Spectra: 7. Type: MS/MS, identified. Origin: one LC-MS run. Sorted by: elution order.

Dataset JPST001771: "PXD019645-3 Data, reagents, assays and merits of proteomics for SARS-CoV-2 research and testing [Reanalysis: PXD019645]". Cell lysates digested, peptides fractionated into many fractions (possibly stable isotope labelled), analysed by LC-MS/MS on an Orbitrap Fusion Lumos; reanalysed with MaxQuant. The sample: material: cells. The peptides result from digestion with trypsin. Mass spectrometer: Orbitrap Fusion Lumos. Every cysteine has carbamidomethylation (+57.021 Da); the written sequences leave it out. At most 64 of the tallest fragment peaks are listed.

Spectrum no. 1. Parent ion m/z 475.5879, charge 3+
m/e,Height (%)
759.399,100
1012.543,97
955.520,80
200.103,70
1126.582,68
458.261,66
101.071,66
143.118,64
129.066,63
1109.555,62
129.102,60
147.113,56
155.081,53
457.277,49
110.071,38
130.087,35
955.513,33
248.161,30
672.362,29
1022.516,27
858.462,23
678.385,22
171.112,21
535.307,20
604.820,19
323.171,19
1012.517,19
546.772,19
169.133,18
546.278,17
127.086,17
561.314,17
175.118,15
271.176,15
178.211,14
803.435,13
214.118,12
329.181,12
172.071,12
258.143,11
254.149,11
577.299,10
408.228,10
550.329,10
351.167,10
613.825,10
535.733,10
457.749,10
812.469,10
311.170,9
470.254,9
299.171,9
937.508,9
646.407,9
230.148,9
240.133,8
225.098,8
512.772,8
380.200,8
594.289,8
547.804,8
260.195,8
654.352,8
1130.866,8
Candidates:
#1 GAAVNGPVSHSSLTK, 0.99
Error: -0.0 ppm | Backbone bonds with an ion: 11 of 14 | Residues the ladder does not order: G1-A2, S11-L13
Interpreted peaks: 147.113 -> y1, 248.161 -> y2, 535.307 -> y5, 672.362 -> y6, 759.399 -> y7, 380.200 -> y7++, 858.462 -> y8, 955.520 -> y9, 1012.543 -> y10, 1126.582 -> y11, 129.066 -> b2, 200.103 -> b3, 299.171 -> b4, 129.102 -> y1-H2O, 130.087 -> y1-NH3, 230.148 -> y2-H2O, 654.352 -> y6-H2O, 937.508 -> y9-H2O, 1109.555 -> y11-NH3, 604.820 -> y12-NH3++, 101.071 -> a2, 271.176 -> a4, 127.086 -> GP-CO internal, 143.118 -> AV-CO internal, 155.081 -> GP internal, 171.112 -> AV internal, 172.071 -> NG internal, 214.118 -> VN internal, 225.098 -> SH internal, 254.149 -> GPV internal, 110.071 -> immonium H

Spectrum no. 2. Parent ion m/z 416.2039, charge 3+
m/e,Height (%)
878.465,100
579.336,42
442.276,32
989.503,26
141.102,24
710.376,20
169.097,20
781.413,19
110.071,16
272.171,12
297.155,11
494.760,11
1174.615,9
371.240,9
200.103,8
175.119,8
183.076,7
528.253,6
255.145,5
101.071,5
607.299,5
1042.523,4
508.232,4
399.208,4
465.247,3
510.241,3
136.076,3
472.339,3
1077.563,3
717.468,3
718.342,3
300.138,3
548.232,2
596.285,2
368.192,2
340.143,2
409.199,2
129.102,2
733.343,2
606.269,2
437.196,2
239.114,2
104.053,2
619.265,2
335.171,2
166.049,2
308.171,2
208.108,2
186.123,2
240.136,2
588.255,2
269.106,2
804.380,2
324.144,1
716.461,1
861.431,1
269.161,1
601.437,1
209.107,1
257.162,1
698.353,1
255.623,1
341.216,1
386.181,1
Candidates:
#1 HTFYGIESHR, 0.90
Error: +0.6 ppm | Backbone bonds with an ion: 7 of 9 | Residues the ladder does not order: H1-T2, S8-H9
Interpreted peaks: 175.119 -> y1, 399.208 -> y3, 528.253 -> y4, 698.353 -> y6, 861.431 -> y7, 239.114 -> b2, 386.181 -> b3, 606.269 -> b5, 510.241 -> y4-H2O, 255.623 -> y4-H2O++, 588.255 -> b5-H2O, 110.071 -> immonium H, 136.076 -> immonium Y
Probable co-eluting peptide: APAQPAMHAVPR (3+, m/z 415.89): 169.097 -> b2, 240.136 -> b3, 272.171 -> y2, 368.192 -> b4, 371.240 -> y3, 442.276 -> y4, 465.247 -> b5, 579.336 -> y5, 710.376 -> y6, 781.413 -> y7, 804.380 -> b8, 878.465 -> y8, 1077.563 -> y10, 1174.615 -> y11

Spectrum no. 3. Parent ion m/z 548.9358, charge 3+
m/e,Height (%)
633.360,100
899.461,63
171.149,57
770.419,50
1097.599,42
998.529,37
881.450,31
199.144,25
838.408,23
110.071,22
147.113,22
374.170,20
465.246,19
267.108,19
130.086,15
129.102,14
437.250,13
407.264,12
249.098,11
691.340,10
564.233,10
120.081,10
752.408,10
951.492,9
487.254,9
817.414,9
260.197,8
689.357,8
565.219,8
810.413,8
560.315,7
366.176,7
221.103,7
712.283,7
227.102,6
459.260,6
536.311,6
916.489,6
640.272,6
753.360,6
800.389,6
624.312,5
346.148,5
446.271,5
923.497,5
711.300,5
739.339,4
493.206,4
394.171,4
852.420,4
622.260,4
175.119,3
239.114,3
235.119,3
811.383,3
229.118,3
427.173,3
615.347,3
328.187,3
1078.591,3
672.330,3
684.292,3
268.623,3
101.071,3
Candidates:
#1 QAMNHFVQENGTLR, 0.90
Error: +1.1 ppm | Backbone bonds with an ion: 6 of 13 | Residues the ladder does not order: Q1-F6, G11-L13
Interpreted peaks: 175.119 -> y1, 446.271 -> y4, 560.315 -> y5, 689.357 -> y6, 817.414 -> y7, 916.489 -> y8, 672.330 -> y6-NH3, 800.389 -> y7-NH3, 899.461 -> y8-NH3, 427.173 -> b4-H2O, 564.233 -> b5-H2O, 565.219 -> b5-NH3, 711.300 -> b6-H2O, 712.283 -> b6-NH3, 101.071 -> a1, 110.071 -> immonium H, 120.081 -> immonium F

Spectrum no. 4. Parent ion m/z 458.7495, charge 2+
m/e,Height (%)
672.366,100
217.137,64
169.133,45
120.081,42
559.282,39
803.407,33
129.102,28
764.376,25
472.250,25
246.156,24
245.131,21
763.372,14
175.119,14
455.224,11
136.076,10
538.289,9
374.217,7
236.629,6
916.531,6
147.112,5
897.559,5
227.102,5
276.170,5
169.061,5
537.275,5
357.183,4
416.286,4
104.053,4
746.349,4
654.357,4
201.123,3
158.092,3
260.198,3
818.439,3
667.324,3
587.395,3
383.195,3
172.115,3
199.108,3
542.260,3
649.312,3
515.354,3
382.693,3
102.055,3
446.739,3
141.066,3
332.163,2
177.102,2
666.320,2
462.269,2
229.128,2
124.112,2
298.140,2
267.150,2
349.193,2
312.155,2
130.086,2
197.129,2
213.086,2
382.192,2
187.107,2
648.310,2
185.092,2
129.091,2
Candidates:
#1 IMLSPEAR, 0.99
Error: -0.4 ppm | Backbone bonds with an ion: 6 of 7 | Residues the ladder does not order: P5-E6
Interpreted peaks: 175.119 -> y1, 246.156 -> y2, 472.250 -> y4, 236.629 -> y4++, 559.282 -> y5, 672.366 -> y6, 803.407 -> y7, 245.131 -> b2, 158.092 -> y1-NH3, 229.128 -> y2-NH3, 455.224 -> y4-NH3, 542.260 -> y5-NH3, 654.357 -> y6-H2O, 217.137 -> a2, 185.092 -> SP internal, 199.108 -> PE-CO internal, 201.123 -> LS internal, 227.102 -> PE internal, 298.140 -> PEA internal, 332.163 -> MLS internal, 102.055 -> immonium E, 104.053 -> immonium M

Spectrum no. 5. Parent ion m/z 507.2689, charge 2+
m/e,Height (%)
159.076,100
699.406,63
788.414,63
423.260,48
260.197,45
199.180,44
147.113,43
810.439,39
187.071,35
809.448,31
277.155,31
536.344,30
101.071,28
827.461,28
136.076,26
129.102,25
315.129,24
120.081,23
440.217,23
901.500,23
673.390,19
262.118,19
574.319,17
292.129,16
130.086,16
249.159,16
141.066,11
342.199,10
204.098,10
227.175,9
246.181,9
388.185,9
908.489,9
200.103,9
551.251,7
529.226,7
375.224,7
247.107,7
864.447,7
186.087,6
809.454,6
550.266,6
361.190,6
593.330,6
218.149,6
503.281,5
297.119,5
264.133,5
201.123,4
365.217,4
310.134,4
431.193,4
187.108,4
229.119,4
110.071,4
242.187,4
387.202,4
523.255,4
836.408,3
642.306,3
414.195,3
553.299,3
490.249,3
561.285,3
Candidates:
#1 DAQYLYLK, 0.99
Error: +0.3 ppm | Backbone bonds with an ion: 6 of 7 | Residues the ladder does not order: D1-A2
Interpreted peaks: 147.113 -> y1, 260.197 -> y2, 423.260 -> y3, 536.344 -> y4, 699.406 -> y5, 827.461 -> y6, 187.071 -> b2, 315.129 -> b3, 129.102 -> y1-H2O, 130.086 -> y1-NH3, 242.187 -> y2-H2O, 810.439 -> y6-NH3, 297.119 -> b3-H2O, 159.076 -> a2, 200.103 -> AQ internal, 249.159 -> YL-CO internal, 264.133 -> QY-CO internal, 277.155 -> YL internal, 292.129 -> QY internal, 440.217 -> YLY internal, 553.299 -> YLYL internal, 101.071 -> immonium Q, 136.076 -> immonium Y

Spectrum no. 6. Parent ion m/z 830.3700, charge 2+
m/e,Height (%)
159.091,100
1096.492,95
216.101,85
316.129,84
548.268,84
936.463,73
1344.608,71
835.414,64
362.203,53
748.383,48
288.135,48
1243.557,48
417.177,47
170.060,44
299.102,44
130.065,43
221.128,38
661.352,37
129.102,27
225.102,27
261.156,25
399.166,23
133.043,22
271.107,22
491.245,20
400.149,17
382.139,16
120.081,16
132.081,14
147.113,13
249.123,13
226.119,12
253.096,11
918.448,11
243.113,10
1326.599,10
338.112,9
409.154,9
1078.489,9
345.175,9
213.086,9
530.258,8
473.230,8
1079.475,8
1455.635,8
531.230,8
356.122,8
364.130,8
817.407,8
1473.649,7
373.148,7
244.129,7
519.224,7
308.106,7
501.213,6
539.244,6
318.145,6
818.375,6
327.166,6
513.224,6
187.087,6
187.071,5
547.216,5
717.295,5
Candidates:
#1 WETFCTSSLGETNK, 0.99
Error: +0.5 ppm | Backbone bonds with an ion: 13 of 13 | Residues the ladder does not order: none
Interpreted peaks: 147.113 -> y1, 261.156 -> y2, 362.203 -> y3, 491.245 -> y4, 548.268 -> y5, 661.352 -> y6, 748.383 -> y7, 835.414 -> y8, 936.463 -> y9, 1096.492 -> y10, 1243.557 -> y11, 1344.608 -> y12, 1473.649 -> y13, 316.129 -> b2, 417.177 -> b3, 129.102 -> y1-H2O, 244.129 -> y2-NH3, 345.175 -> y3-NH3, 473.230 -> y4-H2O, 530.258 -> y5-H2O, 817.407 -> y8-H2O, 918.448 -> y9-H2O, 1078.489 -> y10-H2O, 1079.475 -> y10-NH3, 1326.599 -> y12-H2O, 1455.635 -> y13-H2O, 399.166 -> b3-H2O, 288.135 -> a2, 187.071 -> GE internal, 221.128 -> TF-CO internal, 249.123 -> TF internal, 308.106 -> FC internal, 409.154 -> TFC internal, 120.081 -> immonium F, 133.043 -> immonium C(cam), 159.091 -> immonium W

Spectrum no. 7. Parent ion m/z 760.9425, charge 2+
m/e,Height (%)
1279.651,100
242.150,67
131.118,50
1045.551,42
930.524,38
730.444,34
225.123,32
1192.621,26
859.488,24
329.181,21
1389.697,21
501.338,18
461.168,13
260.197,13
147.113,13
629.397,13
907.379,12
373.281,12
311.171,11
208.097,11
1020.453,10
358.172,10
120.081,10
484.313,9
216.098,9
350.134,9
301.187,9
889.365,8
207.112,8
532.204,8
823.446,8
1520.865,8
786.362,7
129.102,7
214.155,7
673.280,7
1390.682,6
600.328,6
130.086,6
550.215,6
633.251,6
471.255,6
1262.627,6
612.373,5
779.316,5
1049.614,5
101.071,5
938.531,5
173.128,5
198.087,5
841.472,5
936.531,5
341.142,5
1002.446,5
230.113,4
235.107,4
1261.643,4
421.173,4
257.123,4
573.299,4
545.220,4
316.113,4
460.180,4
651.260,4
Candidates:
#1 SLTGILIHIGSQPGK, 0.90
Error: -1.2 ppm | Backbone bonds with an ion: 6 of 14 | Residues the ladder does not order: S1-I5, H8-I9, G10-Q12, P13-G14
Interpreted peaks: 147.113 -> y1, 301.187 -> y3, 573.299 -> y6, 823.446 -> y8, 936.531 -> y9, 1049.614 -> y10, 129.102 -> y1-H2O, 130.086 -> y1-NH3, 173.128 -> a2, 101.071 -> immonium Q